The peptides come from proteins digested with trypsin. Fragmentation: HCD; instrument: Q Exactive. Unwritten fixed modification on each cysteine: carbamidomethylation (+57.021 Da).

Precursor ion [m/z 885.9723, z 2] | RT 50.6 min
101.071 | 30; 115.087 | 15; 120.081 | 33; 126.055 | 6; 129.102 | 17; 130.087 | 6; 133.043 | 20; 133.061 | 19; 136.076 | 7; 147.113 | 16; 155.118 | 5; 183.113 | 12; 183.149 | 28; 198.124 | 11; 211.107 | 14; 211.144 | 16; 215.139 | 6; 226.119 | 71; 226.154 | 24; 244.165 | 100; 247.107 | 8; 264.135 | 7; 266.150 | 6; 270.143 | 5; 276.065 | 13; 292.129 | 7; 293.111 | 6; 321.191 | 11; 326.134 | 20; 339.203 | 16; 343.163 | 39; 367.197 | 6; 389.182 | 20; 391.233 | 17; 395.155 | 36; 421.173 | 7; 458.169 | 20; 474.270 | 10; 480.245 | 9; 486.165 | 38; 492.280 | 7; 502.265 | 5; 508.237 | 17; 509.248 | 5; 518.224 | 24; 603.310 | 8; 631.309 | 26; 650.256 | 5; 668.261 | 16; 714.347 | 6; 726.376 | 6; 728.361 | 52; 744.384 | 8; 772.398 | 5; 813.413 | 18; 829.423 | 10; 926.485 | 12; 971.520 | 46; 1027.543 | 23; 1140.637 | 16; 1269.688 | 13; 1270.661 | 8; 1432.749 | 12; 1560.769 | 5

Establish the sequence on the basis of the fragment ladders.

Neutral mass 1769.930 Da (precursor m/z 885.9723, 2+).

y-ion series, C-terminus onward, starting at 19.018 (water plus a proton):
y1 147.113: +128.095 = K
y2 244.165: +97.052 = P
y3 391.233: +147.068 = F
y4 492.280: +101.047 = T
y6 726.376: +234.096 = a gap consistent with A + Y, or F + S, or H + P
y7 813.413: +87.037 = S
y8 926.485: +113.072 = L/I
y9 1027.543: +101.058 = T
y10 1140.637: +113.094 = L/I
y11 1269.688: +129.051 = E
y12 1432.749: +163.061 = Y
Gap between the last y ion and the whole peptide (MH+): 338.19 = a gap, left open

Start at 1.007 (a proton) and follow the b series from the N-terminus:
b2 211.144: +210.137 = a gap consistent with L/I + P
b3 339.203: +128.059 = Q
b4 502.265: +163.062 = Y
b5 631.309: +129.044 = E
b6 744.384: +113.075 = L/I

These singly charged ions give only part of the sequence: <210.137>QYELTLS<234.096>TFPK. L stands for leucine or isoleucine, which have the same mass.

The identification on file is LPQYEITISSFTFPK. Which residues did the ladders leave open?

The gap of 210.137 is LP, calculated 210.137.
The gap of 234.096 is SF, calculated 234.100.
Total: 1769.924 Da calculated, 1769.930 Da from the precursor.

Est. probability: 0.99
Assigned peaks:
101.071	imm Q
120.081	imm F
129.102	y1-H2O
130.087	y1-NH3
136.076	imm Y
147.113	y1
183.149	a2
211.144	b2
226.154	y2-H2O
244.165	y2
321.191	b3-H2O
339.203	b3
389.182	internal PQY
391.233	y3
421.173	internal QYE
474.270	y4-H2O
492.280	y4
502.265	b4
518.224	internal PQYE
603.310	a5
631.309	b5
726.376	y6
744.384	b6
772.398	y13-NH3²⁺
813.413	y7
829.423	y14²⁺
926.485	y8
1027.543	y9
1140.637	y10
1269.688	y11
1432.749	y12
1560.769	y13